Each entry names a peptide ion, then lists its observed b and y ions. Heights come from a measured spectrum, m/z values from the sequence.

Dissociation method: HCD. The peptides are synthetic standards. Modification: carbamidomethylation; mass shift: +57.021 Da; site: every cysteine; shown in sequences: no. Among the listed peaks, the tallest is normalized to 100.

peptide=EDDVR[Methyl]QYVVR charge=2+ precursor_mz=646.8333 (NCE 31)
175.119: 15 y1, 360.104: 2 b3, 373.256: 1 y3
417.751: 2 y6++, 467.285: 100 y7++, 524.799: 30 y8++
536.319: 3 y4, 582.312: 7 y9++, 664.378: 7 y5
920.411: 2 b7, 1019.479: 5 b8, 1118.548: 8 b9

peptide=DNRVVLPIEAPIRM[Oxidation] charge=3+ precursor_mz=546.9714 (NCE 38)
166.053: 4 y1, 266.649: 25 y4++, 292.661: 4 b5++
302.168: 2 y5++, 322.154: 5 y2, 349.203: 4 b6++
386.178: 11 b3, 397.730: 21 b7++, 435.238: 7 y3
471.758: 4 y8++, 485.247: 19 b4, 532.291: 44 y4
584.315: 48 b5, 603.328: 27 y5, 697.399: 100 b6
732.371: 37 y6, 794.452: 2 b7, 845.455: 7 y7
907.536: 10 b8, 942.508: 5 y8, 1036.579: 6 b9

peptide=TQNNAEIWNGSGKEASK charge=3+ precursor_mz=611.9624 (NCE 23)
230.114: 34 b2, 532.262: 7 y10++, 588.804: 3 y11++
653.325: 10 y12++, 688.844: 10 y13++, 745.865: 14 y14++
763.394: 3 y8, 802.887: 100 y15++, 877.437: 3 y9

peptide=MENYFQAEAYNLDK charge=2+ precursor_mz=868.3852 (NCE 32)
147.113: 10 y1, 261.090: 82 b2, 262.140: 30 y2
375.133: 100 b3, 375.224: 20 y3, 489.267: 45 y4
538.197: 22 b4, 652.330: 39 y5, 685.265: 7 b5
723.367: 47 y6, 813.324: 2 b6, 852.410: 37 y7
884.361: 1 b7, 923.447: 76 y8, 1051.505: 45 y9
1198.574: 68 y10, 1361.637: 17 y11, 1475.680: 12 y12
1604.723: 2 y13

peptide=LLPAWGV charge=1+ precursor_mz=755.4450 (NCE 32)
227.175: 12 b2, 324.228: 8 b3, 361.187: 54 y3
395.265: 9 b4, 432.224: 6 y4, 529.277: 100 y5
581.345: 6 b5, 638.366: 2 b6, 642.361: 4 y6

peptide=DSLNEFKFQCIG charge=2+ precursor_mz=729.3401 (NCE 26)
189.123: 88 y2, 203.066: 45 b2, 316.150: 27 b3
349.154: 93 y3, 417.703: 2 b7++, 430.193: 41 b4
477.213: 13 y4, 491.237: 6 b8++, 555.267: 45 b9++
559.236: 85 b5, 571.769: 6 y9++, 624.281: 15 y5
628.311: 9 y10++, 635.282: 100 b10++, 691.824: 11 b11++
706.304: 36 b6, 752.376: 55 y6, 834.399: 13 b7
899.444: 84 y7, 981.468: 29 b8, 1028.487: 40 y8
1109.526: 72 b9, 1142.530: 64 y9, 1255.614: 5 y10
1269.557: 47 b10

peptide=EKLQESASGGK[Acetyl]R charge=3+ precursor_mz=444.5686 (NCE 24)
175.119: 3 y1, 201.627: 3 y3++, 230.137: 10 y4++
258.145: 1 b2, 273.653: 35 y5++, 309.172: 5 y6++
345.224: 3 y2, 352.688: 1 y7++, 358.185: 2 b6++
393.703: 2 b7++, 402.246: 21 y3, 437.219: 1 b8++
459.267: 70 y4, 499.287: 3 b4, 546.299: 100 y5
601.828: 1 y11++, 617.337: 24 y6, 628.330: 4 b5
704.369: 7 y7, 715.362: 6 b6, 786.399: 8 b7
833.411: 2 y8

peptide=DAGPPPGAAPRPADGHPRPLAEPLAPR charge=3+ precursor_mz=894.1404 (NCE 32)
175.119: 5 y1, 187.071: 2 b2, 244.093: 2 b3
272.172: 3 y2, 341.146: 5 b4, 438.198: 2 b5
482.285: 1 y9++, 553.346: 20 y5, 608.862: 7 y11++
705.902: 100 y13++, 847.460: 4 y16++, 859.430: 5 b18++
963.562: 11 y9, 1064.538: 13 b22++, 1122.111: 2 y22++
1155.591: 5 b13, 1169.606: 2 b24++, 1170.638: 2 y23++
1205.125: 5 b25++, 1253.651: 2 b26++, 1270.617: 32 b14
1464.698: 3 b16

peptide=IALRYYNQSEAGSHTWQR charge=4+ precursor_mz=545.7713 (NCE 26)
175.119: 2 y1, 185.128: 20 b2, 303.178: 2 y2
364.185: 3 y5++, 407.701: 2 y6++, 429.534: 2 y11+++
436.212: 12 y7++, 447.745: 6 b7++, 471.731: 33 y8++
489.257: 7 y3, 511.775: 9 b8++, 536.252: 33 y9++
555.291: 1 b9++, 579.768: 68 y10++, 590.305: 14 y4
617.377: 1 b5, 628.291: 7 y15+++, 643.797: 10 y11++
665.986: 81 y16+++, 689.665: 100 y17+++, 700.819: 10 y12++
727.363: 6 y5, 780.440: 10 b6, 871.417: 6 y7
894.483: 14 b7, 942.454: 2 y8, 1022.542: 3 b8